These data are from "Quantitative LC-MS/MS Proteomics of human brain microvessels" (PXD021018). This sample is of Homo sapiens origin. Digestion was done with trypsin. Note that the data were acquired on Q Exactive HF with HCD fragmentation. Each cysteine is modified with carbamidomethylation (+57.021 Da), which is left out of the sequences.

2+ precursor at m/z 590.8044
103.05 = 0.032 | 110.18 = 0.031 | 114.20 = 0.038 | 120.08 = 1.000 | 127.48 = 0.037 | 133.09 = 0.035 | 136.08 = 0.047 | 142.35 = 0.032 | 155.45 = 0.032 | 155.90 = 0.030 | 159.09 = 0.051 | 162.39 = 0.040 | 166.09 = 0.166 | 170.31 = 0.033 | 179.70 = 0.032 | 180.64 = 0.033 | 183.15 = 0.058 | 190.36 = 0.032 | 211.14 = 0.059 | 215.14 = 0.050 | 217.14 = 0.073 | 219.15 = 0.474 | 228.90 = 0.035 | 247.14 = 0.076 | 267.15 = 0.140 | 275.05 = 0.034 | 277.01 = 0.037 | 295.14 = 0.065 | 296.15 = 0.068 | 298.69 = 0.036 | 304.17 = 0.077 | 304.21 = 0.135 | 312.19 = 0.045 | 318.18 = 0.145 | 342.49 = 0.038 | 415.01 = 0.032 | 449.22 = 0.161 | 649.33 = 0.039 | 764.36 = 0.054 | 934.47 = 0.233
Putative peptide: VFGLDSIMGNK (secure, 99%)
Mods: none
Elemental formula: C52H85N13O16S
Precursor mass error: -1.3 ppm
Explained intensity: 58%
Cleavages seen: 6 of 10
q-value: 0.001
From protein: Solute carrier family 2, facilitated glucose transporter member 1 (SLC2A1, P11166)
Protein positions: 173-183
Peptide ends: one end was not made by the enzyme
Order taken from the database: V1-F2, S6-I7, G9-K11
Fragment ions: 318.18 is y3, 449.22 is y4, 649.33 is y6, 764.36 is y7, 934.47 is y9, 247.14 is b2, 304.17 is b3, 219.15 is a2, 120.08 is F immonium